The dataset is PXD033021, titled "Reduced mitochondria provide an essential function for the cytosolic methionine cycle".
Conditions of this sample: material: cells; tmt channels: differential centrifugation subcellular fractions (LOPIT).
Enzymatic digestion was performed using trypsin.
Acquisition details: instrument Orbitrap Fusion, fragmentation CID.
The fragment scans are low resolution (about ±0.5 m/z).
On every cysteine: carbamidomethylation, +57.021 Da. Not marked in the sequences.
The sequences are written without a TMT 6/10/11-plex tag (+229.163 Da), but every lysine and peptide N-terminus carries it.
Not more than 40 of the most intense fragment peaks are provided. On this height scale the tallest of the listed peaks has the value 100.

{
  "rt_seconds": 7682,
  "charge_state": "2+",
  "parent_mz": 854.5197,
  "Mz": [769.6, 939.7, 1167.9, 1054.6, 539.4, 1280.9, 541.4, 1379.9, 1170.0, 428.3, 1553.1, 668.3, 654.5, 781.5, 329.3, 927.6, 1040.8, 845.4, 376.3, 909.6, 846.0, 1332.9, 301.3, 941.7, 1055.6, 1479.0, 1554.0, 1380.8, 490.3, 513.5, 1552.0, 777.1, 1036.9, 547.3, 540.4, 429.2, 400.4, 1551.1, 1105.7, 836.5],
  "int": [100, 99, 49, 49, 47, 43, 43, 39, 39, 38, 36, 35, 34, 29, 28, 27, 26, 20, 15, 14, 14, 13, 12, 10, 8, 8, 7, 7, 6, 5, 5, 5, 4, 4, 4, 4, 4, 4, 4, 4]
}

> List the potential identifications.
#1 VVLLDSAIEYK - confident

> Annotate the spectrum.
a1 = 301.3, b1 = 329.3, y1 = 376.3, a2 = 400.4, b2 = 428.3, b2 M+1 = 429.2, a3 = 513.5, y2 = 539.4, y2 M+1 = 540.4, b3 = 541.4, b4 = 654.5, y3 = 668.3, b5 = 769.6, y4 = 781.5, precursor-H2O++ = 845.4, b7-H2O = 909.6, b7 = 927.6, y6 = 939.7, b8 = 1040.8, y7 = 1054.6, y7 M+1 = 1055.6, y8 = 1167.9, b9 = 1170.0, y9 = 1280.9, b10 = 1332.9, y10 = 1379.9, y10 M+1 = 1380.8

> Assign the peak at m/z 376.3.
The ion y1 gives the peak at m/z 376.3; it corresponds to the last residue (K), charge 1+.

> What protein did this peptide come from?
T-complex protein 1 subunit gamma (PAPYR_254, A0ABQ8UV95), residues 249 to 259.

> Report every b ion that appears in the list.
b1, b2, b3, b4, b5, b7, b8, b9 and b10.

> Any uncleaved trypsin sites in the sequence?
None.